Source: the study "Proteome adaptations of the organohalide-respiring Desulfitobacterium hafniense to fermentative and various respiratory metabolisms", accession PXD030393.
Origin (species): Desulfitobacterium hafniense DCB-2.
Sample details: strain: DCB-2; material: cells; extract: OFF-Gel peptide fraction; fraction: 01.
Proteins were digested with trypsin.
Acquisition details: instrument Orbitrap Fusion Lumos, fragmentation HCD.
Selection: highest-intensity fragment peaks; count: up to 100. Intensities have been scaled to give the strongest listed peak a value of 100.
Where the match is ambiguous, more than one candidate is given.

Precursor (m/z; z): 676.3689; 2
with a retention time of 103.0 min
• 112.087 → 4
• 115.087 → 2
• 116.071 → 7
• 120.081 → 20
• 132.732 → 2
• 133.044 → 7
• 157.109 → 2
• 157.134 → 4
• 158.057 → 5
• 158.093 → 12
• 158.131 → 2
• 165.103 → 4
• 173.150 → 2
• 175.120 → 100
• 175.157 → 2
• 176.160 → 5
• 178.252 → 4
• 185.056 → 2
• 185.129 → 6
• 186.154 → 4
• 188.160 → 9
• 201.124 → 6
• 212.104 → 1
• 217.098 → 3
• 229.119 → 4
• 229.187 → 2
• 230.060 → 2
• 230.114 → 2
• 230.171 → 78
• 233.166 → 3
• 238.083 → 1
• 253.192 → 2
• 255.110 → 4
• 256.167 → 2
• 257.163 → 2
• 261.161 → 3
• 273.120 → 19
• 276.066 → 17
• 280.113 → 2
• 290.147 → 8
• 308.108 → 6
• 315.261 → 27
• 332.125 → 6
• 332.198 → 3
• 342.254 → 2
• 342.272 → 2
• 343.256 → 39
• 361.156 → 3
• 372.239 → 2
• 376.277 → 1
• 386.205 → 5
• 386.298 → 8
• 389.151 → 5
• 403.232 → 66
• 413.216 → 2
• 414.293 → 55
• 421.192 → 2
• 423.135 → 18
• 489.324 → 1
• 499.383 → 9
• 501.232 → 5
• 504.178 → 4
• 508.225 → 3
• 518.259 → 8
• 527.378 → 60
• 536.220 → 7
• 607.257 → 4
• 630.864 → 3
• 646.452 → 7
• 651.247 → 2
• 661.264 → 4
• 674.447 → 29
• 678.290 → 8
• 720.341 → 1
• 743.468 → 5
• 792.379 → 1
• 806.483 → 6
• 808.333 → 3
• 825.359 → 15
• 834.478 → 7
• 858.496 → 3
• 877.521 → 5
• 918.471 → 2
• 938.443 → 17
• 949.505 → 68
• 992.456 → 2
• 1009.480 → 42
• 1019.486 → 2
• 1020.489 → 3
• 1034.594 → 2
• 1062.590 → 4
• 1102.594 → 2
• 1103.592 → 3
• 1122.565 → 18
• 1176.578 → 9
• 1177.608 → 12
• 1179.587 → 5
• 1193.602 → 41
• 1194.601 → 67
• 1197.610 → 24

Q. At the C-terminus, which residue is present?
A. R (arginine).

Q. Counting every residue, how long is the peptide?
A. Residues: 9.

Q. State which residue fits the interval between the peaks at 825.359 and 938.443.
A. The gap equals 113.084 and corresponds to leucine or isoleucine (L/I), which has a residue mass of 113.084.

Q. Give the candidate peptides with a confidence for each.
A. (+229.16)-LALFC(+57.02)DIDR, probability 99%

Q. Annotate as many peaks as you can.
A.
175.120: y1
230.171: cleaved tag
949.505: b6
403.232: y3
527.378: b3
414.293: b2
1009.480: y8
343.256: b1
674.447: b4
315.261: a1
120.081: imm F
273.120: y2-17
423.135: internal FC(+57.02)D
276.066: internal C(+57.02)D
938.443: y7
825.359: y6
1177.608: b8
158.093: y1-17
499.383: a3
678.290: y5
386.298: a2
290.147: y2
518.259: y4
834.478: b5
133.044: imm C(cam)
646.452: a4
536.220: internal LFC(+57.02)D
201.124: internal DI-28
806.483: a5
308.108: internal FC(+57.02)
185.129: internal AL
386.205: y3-17
389.151: internal C(+57.02)DI
501.232: y4-17
229.119: internal DI
661.264: y5-17
504.178: internal C(+57.02)DID
157.134: internal AL-28
112.087: imm R-17
1062.590: b7
808.333: y6-17
332.198: internal ALF
261.161: internal LF
233.166: internal LF-28
157.109: y1-18
280.113: internal FC(+57.02)-28
421.192: internal LFC(+57.02)
992.456: y8-17
1034.594: a7

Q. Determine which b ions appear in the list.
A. b1, b2, b3, b4, b5, b6, b7 and b8.

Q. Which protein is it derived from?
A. CTP synthase (pyrG, Q24MK9), residues 225 to 233.

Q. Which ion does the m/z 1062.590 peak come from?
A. At m/z 1062.590 the ion is b7, which denotes the first 7 residues (LALFCDI), charge 1+.

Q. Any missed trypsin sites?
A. No missed sites.